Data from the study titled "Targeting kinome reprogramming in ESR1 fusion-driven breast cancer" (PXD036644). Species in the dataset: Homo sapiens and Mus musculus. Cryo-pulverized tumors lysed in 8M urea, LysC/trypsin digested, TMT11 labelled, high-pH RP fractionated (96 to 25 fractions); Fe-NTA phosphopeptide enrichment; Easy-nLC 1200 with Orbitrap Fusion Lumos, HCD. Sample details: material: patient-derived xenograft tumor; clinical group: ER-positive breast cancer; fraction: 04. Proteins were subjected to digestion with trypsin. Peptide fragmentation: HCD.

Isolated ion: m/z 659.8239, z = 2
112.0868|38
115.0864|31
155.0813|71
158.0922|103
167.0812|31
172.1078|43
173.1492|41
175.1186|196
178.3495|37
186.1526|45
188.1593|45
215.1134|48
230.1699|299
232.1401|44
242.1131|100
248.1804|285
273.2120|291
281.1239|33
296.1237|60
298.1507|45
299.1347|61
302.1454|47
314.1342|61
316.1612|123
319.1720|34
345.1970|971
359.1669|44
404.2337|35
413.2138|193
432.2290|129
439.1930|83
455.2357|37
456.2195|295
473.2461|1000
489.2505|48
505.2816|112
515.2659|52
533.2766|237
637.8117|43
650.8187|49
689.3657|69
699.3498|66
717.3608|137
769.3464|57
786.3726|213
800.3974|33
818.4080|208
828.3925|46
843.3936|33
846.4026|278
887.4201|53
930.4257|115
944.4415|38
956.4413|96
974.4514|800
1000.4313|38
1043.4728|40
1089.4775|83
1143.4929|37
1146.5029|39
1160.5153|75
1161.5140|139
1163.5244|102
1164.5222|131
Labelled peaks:
ion	m/z
y1	175.1186
y2	232.1401
y3	319.1720
y5	473.2461
y8	786.3726
y9	887.4201
y10	974.4514
b1	345.1970
b2	432.2290
b3	533.2766
b5	717.3608
b6	846.4026
y1-NH3	158.0922
y2-NH3	215.1134
y3-NH3	302.1454
y4-NH3	359.1669
y5-H2O	455.2357
y5-NH3	456.2195
y8-NH3	769.3464
y10-H2O	956.4413
b3-H2O	515.2659
b5-H2O	699.3498
b6-H2O	828.3925
a2	404.2337
a3	505.2816
a5	689.3657
a6	818.4080
precursor-H2O^2	650.8187
int(PG)	155.0813
int(PGS)	242.1131
int(PSE-H2O)	296.1237
int(PGSG)	299.1347
int(PSE)	314.1342
imm R-NH3	112.0868
whole tag	230.1699
Likeliest peptide: [TMT6plex]-N[Deamidated]STPSEPGSGR (prob. 99%)
Mods: a TMT 6/10/11-plex tag on the N-terminus and deamidation on N1
Monoisotopic mass: 1317.6364 Da
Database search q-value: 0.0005
From protein: Hepatoma-derived growth factor (HDGF, P51858)
Stretches of unproven order: P4-S5, P7-G8